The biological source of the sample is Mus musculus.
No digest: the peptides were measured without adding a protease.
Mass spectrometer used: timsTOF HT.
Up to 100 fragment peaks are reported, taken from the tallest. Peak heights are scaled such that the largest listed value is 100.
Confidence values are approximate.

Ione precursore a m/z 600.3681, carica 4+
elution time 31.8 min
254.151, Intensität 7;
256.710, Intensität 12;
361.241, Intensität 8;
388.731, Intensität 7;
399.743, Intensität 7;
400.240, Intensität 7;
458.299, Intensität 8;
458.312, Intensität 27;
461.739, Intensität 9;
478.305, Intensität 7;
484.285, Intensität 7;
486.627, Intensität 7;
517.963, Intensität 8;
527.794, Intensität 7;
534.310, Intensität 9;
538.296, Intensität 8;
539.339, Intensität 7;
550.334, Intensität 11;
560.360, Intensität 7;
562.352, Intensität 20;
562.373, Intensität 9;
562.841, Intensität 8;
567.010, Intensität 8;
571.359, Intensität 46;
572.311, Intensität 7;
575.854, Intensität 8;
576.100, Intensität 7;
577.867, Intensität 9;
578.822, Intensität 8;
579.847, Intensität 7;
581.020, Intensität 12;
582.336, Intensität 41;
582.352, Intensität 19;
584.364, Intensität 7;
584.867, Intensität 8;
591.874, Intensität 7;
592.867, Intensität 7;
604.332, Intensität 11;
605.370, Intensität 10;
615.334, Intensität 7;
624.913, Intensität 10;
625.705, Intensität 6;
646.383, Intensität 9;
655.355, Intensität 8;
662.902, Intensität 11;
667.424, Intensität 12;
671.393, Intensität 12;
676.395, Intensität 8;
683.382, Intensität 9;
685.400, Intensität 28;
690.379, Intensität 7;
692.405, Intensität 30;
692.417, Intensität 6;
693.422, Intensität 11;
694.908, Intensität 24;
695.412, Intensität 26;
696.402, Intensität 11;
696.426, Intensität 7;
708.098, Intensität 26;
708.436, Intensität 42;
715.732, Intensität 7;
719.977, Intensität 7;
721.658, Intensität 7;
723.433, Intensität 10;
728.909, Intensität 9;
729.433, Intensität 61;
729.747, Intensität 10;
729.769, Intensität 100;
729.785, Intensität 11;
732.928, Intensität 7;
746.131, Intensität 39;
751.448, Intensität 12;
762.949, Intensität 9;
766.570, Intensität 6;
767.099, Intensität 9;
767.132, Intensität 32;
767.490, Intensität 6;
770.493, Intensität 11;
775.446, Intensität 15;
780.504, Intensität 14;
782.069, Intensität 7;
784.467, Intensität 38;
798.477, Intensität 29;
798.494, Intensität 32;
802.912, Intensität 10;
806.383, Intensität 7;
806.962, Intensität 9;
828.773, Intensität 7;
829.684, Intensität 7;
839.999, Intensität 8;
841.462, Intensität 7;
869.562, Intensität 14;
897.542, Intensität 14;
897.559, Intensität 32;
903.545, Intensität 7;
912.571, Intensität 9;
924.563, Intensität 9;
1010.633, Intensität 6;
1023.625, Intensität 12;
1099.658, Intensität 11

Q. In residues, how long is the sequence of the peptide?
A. 22 residues long.

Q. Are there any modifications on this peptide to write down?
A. Yes. Mods: oxidation on M16.

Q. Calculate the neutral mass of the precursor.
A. Mass (neutral) 2397.443 Da, computed as (m/z − 1.00728) × 4.

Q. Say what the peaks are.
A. y4 (458.31), y10-64^2 (550.33), y10^2 (582.34), parent-64^4 (584.36), y5 (605.37), y11^2 (646.38), y6 (692.41), y12^2 (694.91), b7-18 (695.41), y19^3 (696.40), y20^3 (729.43), y20^3 iso1 (729.77), y13^2 (751.45), y21^3 (767.13), y7-64 (775.45), b15^2 (780.50), b8 (784.47), a9 (869.56), b17^2 (897.54), b9 (897.56), y8-64 (903.55), b10 (1010.63), y10-64 (1099.66)

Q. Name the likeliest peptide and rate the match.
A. VIVTRSGAILPKPVKM[+15.9949]SFGLLR
Match probability: 99%

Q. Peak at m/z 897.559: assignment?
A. Identity of m/z 897.559: b9 - the first 9 residues (VIVTRSGAI), charge 1+.

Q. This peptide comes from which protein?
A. Essential MCU regulator, mitochondrial (Smdt1, Q9DB10), residues 48 to 69.

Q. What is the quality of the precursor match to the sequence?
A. The deviation from the calculated m/z of 600.3646 is +5.8 ppm.

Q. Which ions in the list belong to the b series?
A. b8, b9, b10, b15 and b17.